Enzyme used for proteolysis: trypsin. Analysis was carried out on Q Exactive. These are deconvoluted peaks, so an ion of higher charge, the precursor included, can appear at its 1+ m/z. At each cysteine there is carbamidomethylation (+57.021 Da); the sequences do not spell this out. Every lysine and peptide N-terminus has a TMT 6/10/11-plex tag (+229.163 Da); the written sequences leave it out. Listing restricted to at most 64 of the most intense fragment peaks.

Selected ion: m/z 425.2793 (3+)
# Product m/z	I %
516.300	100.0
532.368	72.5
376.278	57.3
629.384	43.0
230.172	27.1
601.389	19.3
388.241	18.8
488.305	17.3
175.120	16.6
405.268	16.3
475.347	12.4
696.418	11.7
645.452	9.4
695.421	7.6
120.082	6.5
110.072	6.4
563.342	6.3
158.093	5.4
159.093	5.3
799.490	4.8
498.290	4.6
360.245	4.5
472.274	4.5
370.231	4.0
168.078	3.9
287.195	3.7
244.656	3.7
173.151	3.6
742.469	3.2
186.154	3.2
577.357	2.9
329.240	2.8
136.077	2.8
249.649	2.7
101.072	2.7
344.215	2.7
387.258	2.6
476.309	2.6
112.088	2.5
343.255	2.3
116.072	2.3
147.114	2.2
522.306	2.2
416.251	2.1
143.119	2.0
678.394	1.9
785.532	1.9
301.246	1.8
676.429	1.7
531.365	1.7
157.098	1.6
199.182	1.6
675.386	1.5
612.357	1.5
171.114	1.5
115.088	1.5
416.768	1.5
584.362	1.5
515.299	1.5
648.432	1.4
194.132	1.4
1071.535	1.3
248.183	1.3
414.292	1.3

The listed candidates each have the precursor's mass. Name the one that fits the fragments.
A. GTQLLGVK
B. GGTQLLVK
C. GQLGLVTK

Answer A: GTQLLGVK.

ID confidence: 0.99
Identified fragments:
101.07 → imm. Q
143.12 → internal LG-CO
157.10 → internal GV
171.11 → internal LG
230.17 → tag ion
287.20 → b1
360.25 → a2
370.23 → b2-H2O
376.28 → y1
388.24 → b2
475.35 → y2
488.31 → a3
498.29 → b3-H2O
516.30 → b3
532.37 → y3
601.39 → a4
612.36 → b4-NH3
629.38 → b4
645.45 → y4
742.47 → b5
799.49 → b6